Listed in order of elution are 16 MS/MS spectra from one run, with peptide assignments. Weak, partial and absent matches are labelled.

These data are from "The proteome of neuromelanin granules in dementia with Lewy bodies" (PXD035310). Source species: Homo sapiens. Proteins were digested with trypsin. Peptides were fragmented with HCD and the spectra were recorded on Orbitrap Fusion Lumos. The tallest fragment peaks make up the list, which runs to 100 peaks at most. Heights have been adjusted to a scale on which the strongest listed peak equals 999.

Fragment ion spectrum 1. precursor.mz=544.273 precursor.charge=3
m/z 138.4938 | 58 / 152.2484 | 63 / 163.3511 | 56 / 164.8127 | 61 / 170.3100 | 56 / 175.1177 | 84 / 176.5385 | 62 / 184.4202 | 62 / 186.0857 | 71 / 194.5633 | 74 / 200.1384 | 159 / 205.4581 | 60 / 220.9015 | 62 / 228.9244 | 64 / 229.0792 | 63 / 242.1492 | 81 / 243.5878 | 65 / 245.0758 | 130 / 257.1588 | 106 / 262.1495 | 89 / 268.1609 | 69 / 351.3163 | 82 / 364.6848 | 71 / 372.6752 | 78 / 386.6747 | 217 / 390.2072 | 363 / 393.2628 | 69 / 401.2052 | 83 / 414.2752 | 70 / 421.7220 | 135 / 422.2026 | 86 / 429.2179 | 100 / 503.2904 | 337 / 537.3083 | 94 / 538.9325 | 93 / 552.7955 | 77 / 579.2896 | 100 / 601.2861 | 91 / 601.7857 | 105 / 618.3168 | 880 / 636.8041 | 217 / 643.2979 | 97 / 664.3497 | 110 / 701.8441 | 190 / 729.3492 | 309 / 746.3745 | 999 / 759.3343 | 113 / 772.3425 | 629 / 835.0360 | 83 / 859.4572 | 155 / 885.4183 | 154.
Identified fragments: y1 175.1177; y2 262.1495; y3 390.2072; y4 503.2904; y5 618.3168; y6 746.3745; y7 859.4572; b2 257.1588; b5 643.2979; b6 772.3425; b6²⁺ 386.6747; b7 885.4183; y5-NH3 601.2861; y6-NH3 729.3492; y6-H2O²⁺ 364.6848; y7-NH3²⁺ 421.7220; LQ internal 242.1492
Top hit: (+57.02)-AKEEQELQDIQSR, long shot or AKE(+57.02)EQELQDIQSR, long shot or AKEE(+57.02)QELQDIQSR, long shot or AK(+57.02)EEQELQDIQSR, long shot
The site of the modification is ambiguous.
Measured neutral mass: 1629.797 Da

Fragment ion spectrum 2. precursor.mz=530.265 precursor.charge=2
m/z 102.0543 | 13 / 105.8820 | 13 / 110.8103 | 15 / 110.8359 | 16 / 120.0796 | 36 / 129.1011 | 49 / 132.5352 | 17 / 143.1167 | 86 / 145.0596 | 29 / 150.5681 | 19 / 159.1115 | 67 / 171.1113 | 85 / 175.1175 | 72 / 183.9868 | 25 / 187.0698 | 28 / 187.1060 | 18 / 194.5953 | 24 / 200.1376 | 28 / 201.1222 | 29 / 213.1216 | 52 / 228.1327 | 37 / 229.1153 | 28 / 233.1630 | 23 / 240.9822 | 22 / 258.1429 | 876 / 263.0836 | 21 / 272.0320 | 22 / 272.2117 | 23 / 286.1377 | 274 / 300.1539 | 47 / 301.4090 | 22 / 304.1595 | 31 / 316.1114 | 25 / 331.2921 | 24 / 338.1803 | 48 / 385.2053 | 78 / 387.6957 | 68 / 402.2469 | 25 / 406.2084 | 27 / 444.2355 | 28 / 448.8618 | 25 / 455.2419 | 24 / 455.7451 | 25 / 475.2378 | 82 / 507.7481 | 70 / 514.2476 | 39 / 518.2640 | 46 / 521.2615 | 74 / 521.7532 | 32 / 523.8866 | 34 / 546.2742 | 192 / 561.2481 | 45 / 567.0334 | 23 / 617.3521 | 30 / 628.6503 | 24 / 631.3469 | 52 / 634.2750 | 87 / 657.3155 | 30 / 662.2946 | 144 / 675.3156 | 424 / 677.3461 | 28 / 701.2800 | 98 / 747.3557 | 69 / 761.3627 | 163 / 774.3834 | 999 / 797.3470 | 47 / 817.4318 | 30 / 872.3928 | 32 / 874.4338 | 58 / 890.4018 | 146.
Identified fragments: y1 175.1175; y2 338.1803; y3 475.2378; y4 546.2742; y5 675.3156; y6 774.3834; y6²⁺ 387.6957; y7²⁺ 444.2355; b2 286.1377; b3 385.2053; b4 514.2476; a1 145.0596; a2 258.1429; VE-CO internal 201.1222; VE internal 229.1153; VEA internal 300.1539; E immonium 102.0543
Top hit: (+57.02)-DIVEAHYR, likely or D(+57.02)IVEAHYR, long shot
The site of the modification is ambiguous.
Measured neutral mass: 1058.515 Da

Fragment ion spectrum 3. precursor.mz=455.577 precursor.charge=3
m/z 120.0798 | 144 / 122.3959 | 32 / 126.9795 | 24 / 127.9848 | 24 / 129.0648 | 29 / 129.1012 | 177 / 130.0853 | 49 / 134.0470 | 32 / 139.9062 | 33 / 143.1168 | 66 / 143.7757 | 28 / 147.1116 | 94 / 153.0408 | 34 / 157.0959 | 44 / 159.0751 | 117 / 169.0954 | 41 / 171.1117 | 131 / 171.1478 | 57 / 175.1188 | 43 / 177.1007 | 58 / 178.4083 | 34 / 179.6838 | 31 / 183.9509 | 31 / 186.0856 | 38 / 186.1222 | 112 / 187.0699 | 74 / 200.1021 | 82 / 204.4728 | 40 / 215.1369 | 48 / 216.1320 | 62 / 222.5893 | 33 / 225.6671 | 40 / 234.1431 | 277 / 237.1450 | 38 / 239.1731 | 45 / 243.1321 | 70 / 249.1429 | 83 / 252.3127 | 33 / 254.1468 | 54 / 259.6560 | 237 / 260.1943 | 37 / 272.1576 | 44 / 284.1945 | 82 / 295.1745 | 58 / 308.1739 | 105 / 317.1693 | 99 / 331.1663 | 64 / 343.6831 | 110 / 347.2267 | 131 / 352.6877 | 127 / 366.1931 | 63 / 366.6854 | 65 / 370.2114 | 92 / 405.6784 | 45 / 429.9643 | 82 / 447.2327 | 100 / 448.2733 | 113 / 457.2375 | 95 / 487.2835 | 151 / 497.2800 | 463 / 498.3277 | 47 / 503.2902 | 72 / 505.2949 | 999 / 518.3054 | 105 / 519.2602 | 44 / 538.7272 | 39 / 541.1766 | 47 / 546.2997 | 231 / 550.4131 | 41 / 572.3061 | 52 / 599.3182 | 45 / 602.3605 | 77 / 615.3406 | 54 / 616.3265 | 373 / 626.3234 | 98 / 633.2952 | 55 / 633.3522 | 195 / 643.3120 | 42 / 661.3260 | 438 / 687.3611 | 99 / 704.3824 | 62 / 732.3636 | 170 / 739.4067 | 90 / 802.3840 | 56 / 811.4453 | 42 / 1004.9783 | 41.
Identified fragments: y1 147.1116; y2 234.1431; y3 347.2267; y4 448.2733; y5 505.2949; y6 633.3522; y7 704.3824; b4 447.2327; b5 546.2997; b6 661.3260; b6²⁺ 331.1663; b7 732.3636; b7²⁺ 366.6854; y1-H2O 129.1012; y1-NH3 130.0853; y2-H2O 216.1320; y5-H2O 487.2835; y6-H2O 615.3406; y6-NH3 616.3265; y6-H2O²⁺ 308.1739; y7-NH3 687.3611; y8-NH3 802.3840; b6-H2O 643.3120; a5 518.3054; GV internal 157.0959; GT internal 159.0751; QG internal 186.0856; KG internal 186.1222; DA internal 187.0699; AQ internal 200.1021; TL internal 215.1369; GTL-H2O internal 254.1468; GTL internal 272.1576; F immonium 120.0798
Top hit: (+57.02)-GFKGVDAQGTLSK, likely
Measured neutral mass: 1363.709 Da

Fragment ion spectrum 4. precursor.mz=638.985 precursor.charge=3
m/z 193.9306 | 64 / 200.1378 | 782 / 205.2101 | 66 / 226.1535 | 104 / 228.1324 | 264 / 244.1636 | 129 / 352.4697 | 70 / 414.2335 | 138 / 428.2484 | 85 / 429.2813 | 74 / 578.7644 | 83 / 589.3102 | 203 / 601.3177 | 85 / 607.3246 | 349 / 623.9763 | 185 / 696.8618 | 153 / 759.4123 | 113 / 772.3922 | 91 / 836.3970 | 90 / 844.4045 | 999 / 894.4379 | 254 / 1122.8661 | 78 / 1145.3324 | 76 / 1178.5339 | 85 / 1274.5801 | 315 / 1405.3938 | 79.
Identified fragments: y2 244.1636; y4 429.2813; y5 589.3102; y7 759.4123; y11 1274.5801; y15²⁺ 844.4045; b2 228.1324; b10²⁺ 578.7644; b15²⁺ 836.3970; y2-H2O 226.1535; a2 200.1378; GDKL internal 414.2335
Top hit: (+57.02)-AVGDKLPEC(+57.02)EAVC(+57.02)GKPK, long shot
Measured neutral mass: 1913.933 Da

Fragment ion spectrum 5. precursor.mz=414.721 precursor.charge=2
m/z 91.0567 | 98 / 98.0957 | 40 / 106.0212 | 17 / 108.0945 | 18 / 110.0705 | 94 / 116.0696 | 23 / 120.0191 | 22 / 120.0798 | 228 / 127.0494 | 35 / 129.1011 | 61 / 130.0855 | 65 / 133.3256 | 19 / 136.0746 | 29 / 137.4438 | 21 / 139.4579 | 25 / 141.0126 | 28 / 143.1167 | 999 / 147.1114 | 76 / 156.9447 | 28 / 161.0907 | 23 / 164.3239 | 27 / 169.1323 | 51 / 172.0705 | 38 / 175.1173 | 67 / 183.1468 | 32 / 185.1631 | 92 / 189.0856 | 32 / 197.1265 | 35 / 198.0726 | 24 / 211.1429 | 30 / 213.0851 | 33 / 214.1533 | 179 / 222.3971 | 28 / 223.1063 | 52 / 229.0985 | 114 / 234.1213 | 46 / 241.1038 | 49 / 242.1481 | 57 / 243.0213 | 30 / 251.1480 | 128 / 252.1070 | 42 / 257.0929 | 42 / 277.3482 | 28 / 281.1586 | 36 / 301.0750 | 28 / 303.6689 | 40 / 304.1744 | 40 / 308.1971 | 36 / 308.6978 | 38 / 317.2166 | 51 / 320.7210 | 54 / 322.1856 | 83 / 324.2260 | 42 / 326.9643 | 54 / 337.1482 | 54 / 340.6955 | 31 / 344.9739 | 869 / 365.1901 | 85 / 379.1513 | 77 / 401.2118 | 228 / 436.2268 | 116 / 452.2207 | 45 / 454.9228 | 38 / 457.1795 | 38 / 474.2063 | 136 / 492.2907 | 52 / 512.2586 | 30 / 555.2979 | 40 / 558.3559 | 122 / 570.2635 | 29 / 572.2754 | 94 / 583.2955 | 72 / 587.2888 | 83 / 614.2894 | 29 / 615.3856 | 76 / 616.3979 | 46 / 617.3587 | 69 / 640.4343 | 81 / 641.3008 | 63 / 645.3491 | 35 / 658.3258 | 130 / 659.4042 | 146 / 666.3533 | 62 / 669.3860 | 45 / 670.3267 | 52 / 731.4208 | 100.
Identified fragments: y2 223.1063; y3 337.1482; y4 474.2063; y5 587.2888; y6 658.3258; b2 242.1481; b4 492.2907; b5²⁺ 303.6689; y4-NH3 457.1795; y5-NH3 570.2635; y6-NH3 641.3008; a1 143.1167; a2 214.1533; ALH internal 322.1856; LHN internal 365.1901; ALHN internal 436.2268; LHNF internal 512.2586; H immonium 110.0705; F immonium 120.0798
Top hit: (+57.02)-LALHNFG, likely
Measured neutral mass: 827.427 Da

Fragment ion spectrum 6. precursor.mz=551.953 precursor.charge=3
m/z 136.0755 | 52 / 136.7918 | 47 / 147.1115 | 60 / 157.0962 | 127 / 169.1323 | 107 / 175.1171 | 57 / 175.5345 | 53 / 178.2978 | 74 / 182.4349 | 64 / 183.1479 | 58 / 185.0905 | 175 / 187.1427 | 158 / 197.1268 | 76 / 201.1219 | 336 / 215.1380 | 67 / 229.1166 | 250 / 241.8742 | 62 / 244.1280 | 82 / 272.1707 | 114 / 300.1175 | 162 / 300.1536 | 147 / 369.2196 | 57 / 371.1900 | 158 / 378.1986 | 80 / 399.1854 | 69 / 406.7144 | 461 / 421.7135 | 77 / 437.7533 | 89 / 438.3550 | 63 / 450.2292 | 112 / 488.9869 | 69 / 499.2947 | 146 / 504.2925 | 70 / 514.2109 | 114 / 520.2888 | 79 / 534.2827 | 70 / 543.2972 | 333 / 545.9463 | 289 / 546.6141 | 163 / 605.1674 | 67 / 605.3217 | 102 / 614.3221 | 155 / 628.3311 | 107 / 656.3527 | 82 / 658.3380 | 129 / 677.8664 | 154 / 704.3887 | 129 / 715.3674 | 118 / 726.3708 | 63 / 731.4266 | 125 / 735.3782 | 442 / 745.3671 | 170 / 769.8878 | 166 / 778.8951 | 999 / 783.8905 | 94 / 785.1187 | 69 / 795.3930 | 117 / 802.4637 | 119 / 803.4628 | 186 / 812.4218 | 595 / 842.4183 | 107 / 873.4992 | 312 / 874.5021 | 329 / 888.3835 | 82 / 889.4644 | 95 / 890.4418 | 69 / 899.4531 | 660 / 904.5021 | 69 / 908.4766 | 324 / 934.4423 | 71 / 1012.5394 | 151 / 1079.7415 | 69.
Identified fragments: y1 175.1171; y2 272.1707; y4 499.2947; y5 614.3221; y6 715.3674; y7 812.4218; y7²⁺ 406.7144; y8 899.4531; y8²⁺ 450.2292; y9 1012.5394; y11²⁺ 628.3311; y12²⁺ 677.8664; y13²⁺ 735.3782; y14²⁺ 778.8951; b2 185.0905; b3 300.1175; b4 399.1854; b5 514.2109; b7²⁺ 378.1986; b8 842.4183; b8²⁺ 421.7135; y7-NH3 795.3930; y13-H2O²⁺ 726.3708; y14-H2O²⁺ 769.8878; a2 157.0962; a4 371.1900; prec-H2O³⁺ 545.9463; LS internal 201.1219; DK internal 244.1280
Top hit: PSDVDKLSPTDNLPR, near certain
Formula: C70H116N20O26 | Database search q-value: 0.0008 | Measured neutral mass: 1652.837 Da

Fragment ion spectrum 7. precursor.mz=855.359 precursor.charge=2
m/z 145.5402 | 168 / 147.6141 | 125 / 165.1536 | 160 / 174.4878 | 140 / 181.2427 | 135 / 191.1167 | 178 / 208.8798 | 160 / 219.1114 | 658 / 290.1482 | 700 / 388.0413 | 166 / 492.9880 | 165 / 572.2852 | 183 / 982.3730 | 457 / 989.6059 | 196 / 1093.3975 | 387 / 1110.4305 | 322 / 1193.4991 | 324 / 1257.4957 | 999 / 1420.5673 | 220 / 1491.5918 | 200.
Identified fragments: y9 982.3730; y10 1110.4305; y11 1257.4957; y12 1420.5673; y13 1491.5918; b2 219.1114; b3 290.1482; y10-NH3 1093.3975; y11-CH4SO 1193.4991; a2 191.1167
Top hit: FAAYFQQGDM(+15.99)ESN(+0.98)GK, likely or FAAYFQQ(+0.98)GDM(+15.99)ESNGK, long shot
The site of the modification is ambiguous.
Measured neutral mass: 1708.703 Da

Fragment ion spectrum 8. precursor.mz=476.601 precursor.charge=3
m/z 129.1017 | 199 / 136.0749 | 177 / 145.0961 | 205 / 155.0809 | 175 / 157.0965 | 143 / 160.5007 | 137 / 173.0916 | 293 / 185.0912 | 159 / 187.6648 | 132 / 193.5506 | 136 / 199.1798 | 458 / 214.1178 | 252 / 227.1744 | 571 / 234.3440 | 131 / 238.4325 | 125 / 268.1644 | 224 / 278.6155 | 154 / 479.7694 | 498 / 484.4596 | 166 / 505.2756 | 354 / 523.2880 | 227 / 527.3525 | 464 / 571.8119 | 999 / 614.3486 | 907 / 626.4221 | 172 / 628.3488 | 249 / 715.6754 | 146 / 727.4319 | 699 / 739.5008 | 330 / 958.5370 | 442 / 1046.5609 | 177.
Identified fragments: nothing assigned
Top hit: none found
Measured neutral mass: 1426.781 Da

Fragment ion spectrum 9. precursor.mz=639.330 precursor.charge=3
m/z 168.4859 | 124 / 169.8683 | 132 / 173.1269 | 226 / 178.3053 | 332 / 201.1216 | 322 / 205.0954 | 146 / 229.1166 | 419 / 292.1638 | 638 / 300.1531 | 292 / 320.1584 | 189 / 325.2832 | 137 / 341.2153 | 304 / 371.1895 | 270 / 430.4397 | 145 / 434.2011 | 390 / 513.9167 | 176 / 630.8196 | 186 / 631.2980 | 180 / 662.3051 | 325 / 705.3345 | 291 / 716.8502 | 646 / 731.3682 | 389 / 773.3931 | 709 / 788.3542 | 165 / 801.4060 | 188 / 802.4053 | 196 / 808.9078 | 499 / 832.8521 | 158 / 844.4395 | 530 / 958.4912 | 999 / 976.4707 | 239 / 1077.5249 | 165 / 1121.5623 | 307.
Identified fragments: y6 662.3051; y9 976.4707; y11²⁺ 630.8196; y13²⁺ 716.8502; y14²⁺ 773.3931; y15²⁺ 808.9078; b2 229.1166; b3 300.1531; b4 371.1895; a2 201.1216
Top hit: DLAALGDK(+57.02)VNSLGETAER, long shot or DLAALGD(+57.02)KVNSLGETAER, long shot
The site of the modification is ambiguous.
Measured neutral mass: 1914.968 Da

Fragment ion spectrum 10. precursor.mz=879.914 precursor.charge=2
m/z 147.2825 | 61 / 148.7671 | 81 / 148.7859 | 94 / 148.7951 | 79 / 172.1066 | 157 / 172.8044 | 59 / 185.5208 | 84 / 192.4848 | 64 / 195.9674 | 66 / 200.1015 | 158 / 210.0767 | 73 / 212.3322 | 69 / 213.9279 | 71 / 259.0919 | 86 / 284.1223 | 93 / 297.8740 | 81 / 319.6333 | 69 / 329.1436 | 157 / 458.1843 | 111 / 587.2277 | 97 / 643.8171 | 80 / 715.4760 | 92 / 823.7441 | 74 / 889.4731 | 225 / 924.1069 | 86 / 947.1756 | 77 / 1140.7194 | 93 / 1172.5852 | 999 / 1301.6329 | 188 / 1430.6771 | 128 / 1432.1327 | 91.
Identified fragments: y7 889.4731; y10 1172.5852; y11 1301.6329; y12 1430.6771; b2 200.1015; b3 329.1436; b4 458.1843; b5 587.2277; a2 172.1066; EE internal 259.0919; EPG internal 284.1223
Top hit: (+57.02)-AAEEEPGEPFEIVER, toss-up
Measured neutral mass: 1757.813 Da

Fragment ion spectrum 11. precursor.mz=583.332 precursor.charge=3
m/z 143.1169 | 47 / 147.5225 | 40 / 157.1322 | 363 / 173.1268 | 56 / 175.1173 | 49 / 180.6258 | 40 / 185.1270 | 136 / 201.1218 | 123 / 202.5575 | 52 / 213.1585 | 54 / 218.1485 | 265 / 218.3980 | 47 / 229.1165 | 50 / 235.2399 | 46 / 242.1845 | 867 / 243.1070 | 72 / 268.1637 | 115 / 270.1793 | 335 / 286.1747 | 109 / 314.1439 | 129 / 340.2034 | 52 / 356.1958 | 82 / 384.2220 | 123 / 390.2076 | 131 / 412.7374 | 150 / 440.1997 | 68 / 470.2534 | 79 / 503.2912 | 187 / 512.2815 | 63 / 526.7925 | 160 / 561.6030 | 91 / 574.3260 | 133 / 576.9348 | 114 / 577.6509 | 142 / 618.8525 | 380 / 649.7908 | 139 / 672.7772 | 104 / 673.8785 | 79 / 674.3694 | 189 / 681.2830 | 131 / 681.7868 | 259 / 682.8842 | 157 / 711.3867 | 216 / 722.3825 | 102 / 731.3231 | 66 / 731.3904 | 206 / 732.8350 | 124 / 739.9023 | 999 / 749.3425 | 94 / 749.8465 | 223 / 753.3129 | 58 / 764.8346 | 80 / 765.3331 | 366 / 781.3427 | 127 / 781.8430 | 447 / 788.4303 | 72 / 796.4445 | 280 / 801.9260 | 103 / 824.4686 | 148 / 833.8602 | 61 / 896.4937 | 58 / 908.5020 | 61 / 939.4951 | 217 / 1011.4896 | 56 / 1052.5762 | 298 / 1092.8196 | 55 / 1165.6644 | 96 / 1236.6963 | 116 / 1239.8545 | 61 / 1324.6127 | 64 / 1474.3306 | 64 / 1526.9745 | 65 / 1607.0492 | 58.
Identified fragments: y1 175.1173; y4 390.2076; y5 503.2912; y6 574.3260; y7 711.3867; y7²⁺ 356.1958; y8 824.4686; y8²⁺ 412.7374; y9 939.4951; y9²⁺ 470.2534; y10 1052.5762; y10²⁺ 526.7925; y11 1165.6644; y12 1236.6963; y12²⁺ 618.8525; y13²⁺ 682.8842; y14²⁺ 739.9023; y15²⁺ 796.4445; b2 270.1793; b3 384.2220; b4 512.2815; y13-H2O²⁺ 673.8785; y13-NH3²⁺ 674.3694; y14-NH3²⁺ 731.3904; a2 242.1845; prec-NH3³⁺ 577.6509; AL-CO internal 157.1322; AL internal 185.1270; LD-CO internal 201.1218; LD internal 229.1165; NQ internal 243.1070; NQA internal 314.1439
Top hit: K(+27.99)LNQALLDLHALGSAR, very likely
Formula: C76H130N24O23 | Measured neutral mass: 1746.974 Da

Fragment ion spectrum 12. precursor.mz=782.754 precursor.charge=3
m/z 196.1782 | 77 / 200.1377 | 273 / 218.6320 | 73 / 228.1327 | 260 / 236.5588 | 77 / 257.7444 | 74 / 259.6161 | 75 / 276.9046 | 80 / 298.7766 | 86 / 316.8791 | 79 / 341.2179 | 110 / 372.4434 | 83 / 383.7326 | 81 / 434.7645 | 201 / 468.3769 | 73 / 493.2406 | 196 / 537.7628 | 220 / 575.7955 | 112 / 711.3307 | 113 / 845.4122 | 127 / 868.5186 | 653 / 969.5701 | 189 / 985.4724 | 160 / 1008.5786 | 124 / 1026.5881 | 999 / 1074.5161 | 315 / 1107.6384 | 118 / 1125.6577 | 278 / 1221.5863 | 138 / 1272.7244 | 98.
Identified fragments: y8 868.5186; y8²⁺ 434.7645; y9 969.5701; y10 1026.5881; y11 1125.6577; y12 1272.7244; b2 228.1327; b3 341.2179; b9 845.4122; b12 1074.5161; b13 1221.5863; y10-H2O 1008.5786; y11-H2O 1107.6384; b11-H2O 985.4724; a2 200.1377
Top hit: (+57.02)-AVIGM(+15.99)TAGATGAFVGTPAEVALIR, toss-up
Measured neutral mass: 2345.240 Da

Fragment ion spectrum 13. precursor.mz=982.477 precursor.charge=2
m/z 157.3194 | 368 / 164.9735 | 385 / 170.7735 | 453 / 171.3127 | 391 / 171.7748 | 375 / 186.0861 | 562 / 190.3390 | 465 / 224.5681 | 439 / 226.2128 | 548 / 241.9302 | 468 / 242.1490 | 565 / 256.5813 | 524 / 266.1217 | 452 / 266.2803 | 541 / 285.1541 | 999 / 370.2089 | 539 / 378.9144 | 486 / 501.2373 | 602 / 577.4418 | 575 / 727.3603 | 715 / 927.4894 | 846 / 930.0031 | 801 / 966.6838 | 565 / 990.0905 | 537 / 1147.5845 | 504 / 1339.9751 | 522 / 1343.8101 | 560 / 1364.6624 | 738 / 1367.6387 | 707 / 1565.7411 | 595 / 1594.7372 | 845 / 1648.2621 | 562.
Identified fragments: y8 927.4894; y13 1594.7372; b2 242.1490; b3 370.2089; b6 727.3603
Top hit: (+57.02)-IAQDLEM(+15.99)YGVNYFSIK, toss-up
Measured neutral mass: 1962.939 Da

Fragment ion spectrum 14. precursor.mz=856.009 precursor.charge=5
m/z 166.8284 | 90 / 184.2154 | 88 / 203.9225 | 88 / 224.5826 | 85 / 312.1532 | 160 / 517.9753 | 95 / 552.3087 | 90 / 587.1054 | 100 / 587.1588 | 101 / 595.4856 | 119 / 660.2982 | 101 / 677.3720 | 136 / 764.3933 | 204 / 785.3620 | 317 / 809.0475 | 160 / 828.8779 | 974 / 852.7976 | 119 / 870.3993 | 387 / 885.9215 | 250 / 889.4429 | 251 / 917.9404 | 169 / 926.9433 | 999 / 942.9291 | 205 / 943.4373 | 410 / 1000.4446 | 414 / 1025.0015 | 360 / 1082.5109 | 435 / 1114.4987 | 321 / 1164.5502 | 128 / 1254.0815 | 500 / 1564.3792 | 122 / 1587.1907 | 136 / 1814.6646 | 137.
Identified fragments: y5 677.3720; y7 889.4429; y13²⁺ 785.3620; y14²⁺ 828.8779; y16²⁺ 942.9291; y19²⁺ 1114.4987; b10 1000.4446; b16²⁺ 870.3993; b17²⁺ 926.9433; b19²⁺ 1025.0015; b20²⁺ 1082.5109; b23²⁺ 1254.0815; b17-H2O²⁺ 917.9404; PVD internal 312.1532; y16²⁺ M+1 943.4373
Top hit: TGEKPN(+0.98)GSVEPERELDLPVDLDDISEADLDHPDLFQNR, likely
Measured neutral mass: 4275.009 Da

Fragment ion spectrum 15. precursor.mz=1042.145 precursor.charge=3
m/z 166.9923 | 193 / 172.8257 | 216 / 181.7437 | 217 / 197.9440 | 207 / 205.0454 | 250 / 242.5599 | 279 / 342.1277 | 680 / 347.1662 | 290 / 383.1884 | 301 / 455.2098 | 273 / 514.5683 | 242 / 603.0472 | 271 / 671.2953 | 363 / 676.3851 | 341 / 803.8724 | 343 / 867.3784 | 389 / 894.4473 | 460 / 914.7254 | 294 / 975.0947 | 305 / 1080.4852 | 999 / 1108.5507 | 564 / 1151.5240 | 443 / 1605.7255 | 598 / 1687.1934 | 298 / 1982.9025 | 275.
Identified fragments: y3 347.1662; y7 867.3784; y10 1080.4852; y11 1151.5240; y15 1605.7255; b6 671.2953; PED internal 342.1277; LPED internal 455.2098
Top hit: NDVDVQIDQESYLPEDIAGGVEIYN(+0.98)GDR, toss-up
Measured neutral mass: 3123.413 Da

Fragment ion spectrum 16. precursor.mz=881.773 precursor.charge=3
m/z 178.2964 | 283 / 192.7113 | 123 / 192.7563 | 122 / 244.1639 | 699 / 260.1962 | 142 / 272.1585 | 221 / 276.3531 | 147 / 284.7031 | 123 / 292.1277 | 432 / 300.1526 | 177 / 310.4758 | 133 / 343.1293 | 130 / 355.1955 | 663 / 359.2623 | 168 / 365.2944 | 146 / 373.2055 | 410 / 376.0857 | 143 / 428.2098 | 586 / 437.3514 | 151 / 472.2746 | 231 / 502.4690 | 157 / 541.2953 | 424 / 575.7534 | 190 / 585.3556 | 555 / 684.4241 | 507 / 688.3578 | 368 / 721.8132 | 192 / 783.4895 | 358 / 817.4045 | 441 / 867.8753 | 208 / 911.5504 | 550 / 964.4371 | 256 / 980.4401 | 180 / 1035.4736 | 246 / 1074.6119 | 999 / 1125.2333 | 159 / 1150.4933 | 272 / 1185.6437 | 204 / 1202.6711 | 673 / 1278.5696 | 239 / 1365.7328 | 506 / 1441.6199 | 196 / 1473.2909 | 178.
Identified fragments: y2 244.1639; y3 373.2055; y4 472.2746; y5 585.3556; y6 684.4241; y7 783.4895; y8 911.5504; y9 1074.6119; y10 1202.6711; y11 1365.7328; b2 300.1526; b3 428.2098; b4 541.2953; b5 688.3578; b6 817.4045; b7 964.4371; b8 1035.4736; b9 1150.4933; b10 1278.5696; b11 1441.6199; y3-H2O 355.1955; y10-NH3 1185.6437; a2 272.1585; QY internal 292.1277
Top hit: (+57.02)-LEQLFEM(+15.99)ADQYQYQVVLVEPK, toss-up or LE(+57.02)QLFEM(+15.99)ADQYQYQVVLVEPK, long shot
The site of the modification is ambiguous.
Measured neutral mass: 2642.297 Da